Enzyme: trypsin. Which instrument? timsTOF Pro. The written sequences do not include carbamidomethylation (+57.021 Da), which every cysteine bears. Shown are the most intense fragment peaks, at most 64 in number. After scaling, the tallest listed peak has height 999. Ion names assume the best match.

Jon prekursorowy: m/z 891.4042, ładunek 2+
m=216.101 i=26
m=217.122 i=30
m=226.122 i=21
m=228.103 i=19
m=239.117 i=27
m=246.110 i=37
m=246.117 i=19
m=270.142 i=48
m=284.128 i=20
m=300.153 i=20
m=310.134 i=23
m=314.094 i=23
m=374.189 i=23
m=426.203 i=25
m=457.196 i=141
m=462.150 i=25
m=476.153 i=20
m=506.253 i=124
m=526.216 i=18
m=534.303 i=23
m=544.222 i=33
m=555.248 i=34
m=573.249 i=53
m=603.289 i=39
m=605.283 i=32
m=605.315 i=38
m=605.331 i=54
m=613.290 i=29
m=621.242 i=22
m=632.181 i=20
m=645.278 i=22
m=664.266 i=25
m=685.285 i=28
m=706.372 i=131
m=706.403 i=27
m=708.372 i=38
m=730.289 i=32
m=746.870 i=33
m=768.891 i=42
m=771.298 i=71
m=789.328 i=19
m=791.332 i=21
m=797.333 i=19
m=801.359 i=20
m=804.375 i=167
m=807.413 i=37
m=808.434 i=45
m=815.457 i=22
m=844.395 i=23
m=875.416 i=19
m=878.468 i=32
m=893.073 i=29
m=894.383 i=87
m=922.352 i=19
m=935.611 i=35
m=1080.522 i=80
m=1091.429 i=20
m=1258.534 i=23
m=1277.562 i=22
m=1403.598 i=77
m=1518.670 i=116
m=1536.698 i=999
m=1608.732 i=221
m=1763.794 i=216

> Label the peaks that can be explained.
246.110 -> b3 | 270.142 -> int(APT) | 426.203 -> b5-18 | 457.196 -> int(PTEE) | 506.253 -> y4 | 544.222 -> int(PTEES) | 555.248 -> b6-18 | 573.249 -> b6 | 605.283 -> y11^2 | 605.331 -> y5 | 706.372 -> y6 | 789.328 -> b8 | 804.375 -> y15^2 | 807.413 -> y7 | 878.468 -> y8 | 1080.522 -> y10 | 1258.534 -> b13-18 | 1518.670 -> y14-18 | 1536.698 -> y14

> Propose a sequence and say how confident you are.
1. SSAPTEESDATTVTETR [0.99]

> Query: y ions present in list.
y4, y5, y6, y7, y8, y10, y11, y14 and y15.